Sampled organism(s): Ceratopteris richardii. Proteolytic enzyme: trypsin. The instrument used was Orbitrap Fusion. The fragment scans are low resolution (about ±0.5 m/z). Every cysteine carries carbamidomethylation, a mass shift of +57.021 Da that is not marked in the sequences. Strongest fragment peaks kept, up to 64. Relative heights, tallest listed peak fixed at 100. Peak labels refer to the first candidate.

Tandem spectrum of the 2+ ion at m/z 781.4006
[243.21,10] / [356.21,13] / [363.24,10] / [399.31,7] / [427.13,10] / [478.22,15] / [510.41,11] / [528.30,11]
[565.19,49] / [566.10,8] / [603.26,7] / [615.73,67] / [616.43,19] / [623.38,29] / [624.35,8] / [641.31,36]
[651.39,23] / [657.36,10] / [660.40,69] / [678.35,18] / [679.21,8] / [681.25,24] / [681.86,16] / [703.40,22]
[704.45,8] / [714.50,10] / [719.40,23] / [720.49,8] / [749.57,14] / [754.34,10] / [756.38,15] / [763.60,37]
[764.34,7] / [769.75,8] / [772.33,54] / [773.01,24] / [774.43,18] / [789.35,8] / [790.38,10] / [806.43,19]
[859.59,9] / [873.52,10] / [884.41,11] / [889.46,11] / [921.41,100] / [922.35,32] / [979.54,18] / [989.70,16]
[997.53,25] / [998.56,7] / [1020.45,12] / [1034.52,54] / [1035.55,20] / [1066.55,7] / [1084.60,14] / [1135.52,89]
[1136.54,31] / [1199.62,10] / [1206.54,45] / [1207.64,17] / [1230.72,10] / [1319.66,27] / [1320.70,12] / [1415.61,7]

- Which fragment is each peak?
  243.21  b2
356.21  b3
363.24  y3
399.31  a4
427.13  b4
478.22  y4
510.41  b5-H2O
528.30  b5
565.19  y5
566.10  y5 13C
623.38  b6-H2O
641.31  b6
660.40  y12^2+
678.35  y6
679.21  y6 13C
756.38  b7
772.33  parent-H2O^2+
789.35  y7-NH3
806.43  y7
884.41  b8
921.41  y8
922.35  y8 13C
979.54  b9-H2O
997.53  b9
998.56  b9 13C
1034.52  y9
1035.55  y9 13C
1066.55  b10-H2O
1084.60  b10
1135.52  y10
1136.54  y10 13C
1199.62  b11
1206.54  y11
1207.64  y11 13C
1319.66  y12
1320.70  y12 13C
1415.61  b13

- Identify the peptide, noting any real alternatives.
  LELATLDQISDSEK
Estimated confidence: confident, 99%
Close rivals: none found

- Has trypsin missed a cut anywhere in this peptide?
  No missed sites.